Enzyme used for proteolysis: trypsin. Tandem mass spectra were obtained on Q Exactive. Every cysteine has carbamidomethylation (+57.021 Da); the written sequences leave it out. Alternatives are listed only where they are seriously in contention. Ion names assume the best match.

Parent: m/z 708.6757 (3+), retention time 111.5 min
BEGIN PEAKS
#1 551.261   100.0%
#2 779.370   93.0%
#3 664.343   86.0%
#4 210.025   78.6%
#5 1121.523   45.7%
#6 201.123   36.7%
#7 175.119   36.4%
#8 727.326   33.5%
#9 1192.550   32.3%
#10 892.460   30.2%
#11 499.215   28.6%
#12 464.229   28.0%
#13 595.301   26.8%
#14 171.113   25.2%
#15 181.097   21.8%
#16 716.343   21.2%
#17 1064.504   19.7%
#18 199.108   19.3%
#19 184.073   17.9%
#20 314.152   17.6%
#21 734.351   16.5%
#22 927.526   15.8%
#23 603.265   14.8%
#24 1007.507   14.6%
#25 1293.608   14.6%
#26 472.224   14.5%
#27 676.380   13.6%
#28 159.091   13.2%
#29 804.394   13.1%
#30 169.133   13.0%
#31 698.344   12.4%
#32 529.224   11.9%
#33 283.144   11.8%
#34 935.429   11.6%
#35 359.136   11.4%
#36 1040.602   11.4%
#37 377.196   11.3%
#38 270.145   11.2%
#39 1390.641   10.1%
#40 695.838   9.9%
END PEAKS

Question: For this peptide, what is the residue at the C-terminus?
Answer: That is arginine (R).

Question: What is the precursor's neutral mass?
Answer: 2123.005 Da, found by subtracting 1.00728 from the m/z and multiplying the difference by 3.

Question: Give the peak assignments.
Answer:
y5	551.261
y7	779.370
y6	664.343
y11	1121.523
internal-SI	201.123
y1	175.119
y12	1192.550
y8	892.460
internal-PTAGGD	499.215
y4	464.229
internal-PT-CO	171.113
internal-PT-H2O	181.097
b7-H2O	716.343
y10	1064.504
internal-PT	199.108
b7	734.351
b6-H2O	603.265
y13	1293.608
b5-H2O	472.224
b4-H2O	359.136
y3	377.196
internal-PTA	270.145
y14²⁺	695.838

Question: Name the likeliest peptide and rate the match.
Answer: MGTSIMLPTAGGDLDISSAMR - 0.99

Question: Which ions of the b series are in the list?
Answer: b7.

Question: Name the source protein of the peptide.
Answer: Lipocalin (LIPO, B5XGC5), residues 56 to 76.